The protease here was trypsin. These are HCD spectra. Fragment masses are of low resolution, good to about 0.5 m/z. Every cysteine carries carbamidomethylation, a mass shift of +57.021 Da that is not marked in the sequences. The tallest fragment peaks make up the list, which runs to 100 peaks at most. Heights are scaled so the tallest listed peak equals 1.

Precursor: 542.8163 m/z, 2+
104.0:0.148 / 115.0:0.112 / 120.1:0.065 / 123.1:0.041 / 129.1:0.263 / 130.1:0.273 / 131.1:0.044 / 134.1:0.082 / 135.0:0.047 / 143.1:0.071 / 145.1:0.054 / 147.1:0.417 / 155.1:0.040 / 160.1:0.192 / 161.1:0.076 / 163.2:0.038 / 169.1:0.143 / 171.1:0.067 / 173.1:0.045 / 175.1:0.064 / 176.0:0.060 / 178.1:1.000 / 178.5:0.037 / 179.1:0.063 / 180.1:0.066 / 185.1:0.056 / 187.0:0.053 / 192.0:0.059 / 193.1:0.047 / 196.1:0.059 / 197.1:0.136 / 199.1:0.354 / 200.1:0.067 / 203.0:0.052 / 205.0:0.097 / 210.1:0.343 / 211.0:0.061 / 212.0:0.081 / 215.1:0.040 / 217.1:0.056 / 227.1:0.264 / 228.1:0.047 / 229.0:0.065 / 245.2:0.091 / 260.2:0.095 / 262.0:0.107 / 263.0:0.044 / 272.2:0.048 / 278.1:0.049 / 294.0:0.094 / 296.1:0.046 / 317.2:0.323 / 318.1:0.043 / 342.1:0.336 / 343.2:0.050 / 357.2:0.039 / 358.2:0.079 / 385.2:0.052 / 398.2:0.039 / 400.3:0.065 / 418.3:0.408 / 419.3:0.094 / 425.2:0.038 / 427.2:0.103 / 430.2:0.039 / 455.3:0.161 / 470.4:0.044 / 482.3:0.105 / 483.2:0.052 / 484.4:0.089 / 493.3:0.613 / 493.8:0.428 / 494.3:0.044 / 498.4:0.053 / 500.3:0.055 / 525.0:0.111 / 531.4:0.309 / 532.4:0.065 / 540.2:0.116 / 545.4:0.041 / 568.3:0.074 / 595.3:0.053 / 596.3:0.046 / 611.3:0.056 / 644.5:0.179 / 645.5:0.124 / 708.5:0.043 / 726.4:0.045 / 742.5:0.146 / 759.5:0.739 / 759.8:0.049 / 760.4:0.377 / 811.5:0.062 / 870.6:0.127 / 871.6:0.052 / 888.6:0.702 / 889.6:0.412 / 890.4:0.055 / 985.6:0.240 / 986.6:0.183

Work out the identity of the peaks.
- y7, 759.5
- y8, 888.6
- y9++, 493.3
- y1, 147.1
- y8 13C, 889.6
- y4, 418.3
- y3, 317.2
- y5, 531.4
- y1-NH3, 130.1
- y1-H2O, 129.1
- y9, 985.6
- y9 13C, 986.6
- y6, 644.5
- y7-NH3, 742.5
- a2, 169.1
- b2, 197.1
- y8-H2O, 870.6
- y2, 260.2
- y4 13C, 419.3
- y9-H2O++, 484.4
- y5 13C, 532.4
- y4-H2O, 400.3

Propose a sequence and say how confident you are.
1. VPEDLLTGLK, near certain, 99%

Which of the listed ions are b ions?
b2.

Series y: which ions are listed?
y1, y2, y3, y4, y5, y6, y7, y8 and y9.

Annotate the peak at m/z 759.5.
m/z 759.5 represents y7, namely the last 7 residues (DLLTGLK), charge 1+.

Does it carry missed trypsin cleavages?
No missed sites.